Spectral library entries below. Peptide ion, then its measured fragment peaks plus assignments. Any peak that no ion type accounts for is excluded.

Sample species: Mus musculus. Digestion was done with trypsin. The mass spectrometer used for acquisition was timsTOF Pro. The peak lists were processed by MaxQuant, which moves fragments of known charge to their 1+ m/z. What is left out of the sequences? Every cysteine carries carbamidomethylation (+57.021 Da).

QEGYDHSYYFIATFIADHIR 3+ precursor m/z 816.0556
362.7093: 677 <y6^2>
425.2623: 985 <y3>
478.1926: 552 <b4>
513.2801: 748 <y9-18^2>
540.2889: 2764 <y4>
575.2095: 523 <b5-18>
611.3245: 8025 <y5>
707.3852: 469 <y6-17>
713.2490: 731 <b6-17>
724.4089: 6025 <y6>
871.4770: 5808 <y7>
963.3473: 1261 <b8-17>
972.5245: 5850 <y8>
1043.5612: 6799 <y9>
1125.4301: 1446 <b9-18>
1126.4172: 976 <b9-17>
1143.4362: 3891 <b9>
1262.5099: 1866 <a10>
1272.4865: 1603 <b10-18>
1290.5011: 4357 <b10>
1386.5688: 1401 <b11-17>
1474.6194: 758 <b12>
1557.6591: 2978 <b13-18>
1575.6729: 1050 <b13>
2446.1465: 9999 <precursor>
Estimated confidence: confident, 99%

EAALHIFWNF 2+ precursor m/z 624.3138
251.1511: 637 <int LH>
280.1296: 1174 <y2>
322.1876: 798 <int ALH>
435.2711: 820 <int ALHI>
449.1801: 1065 <y3-17>
494.2711: 2178 <a5>
504.2524: 6845 <b5-18>
511.3001: 619 <int LHIF>
522.2659: 6918 <b5>
607.3573: 2181 <a6>
617.3373: 6157 <b6-18>
635.3494: 6874 <b6>
754.4233: 1182 <a7>
764.4077: 9999 <b7-18>
782.4176: 8695 <b7>
940.5071: 1065 <a8>
968.4953: 1269 <b8>
969.4998: 1517 <b8 13C>
1064.5232: 1565 <b9-18>
1065.5222: 1672 <b9-17>
1082.5426: 839 <b9>
Estimated confidence: confident, 99%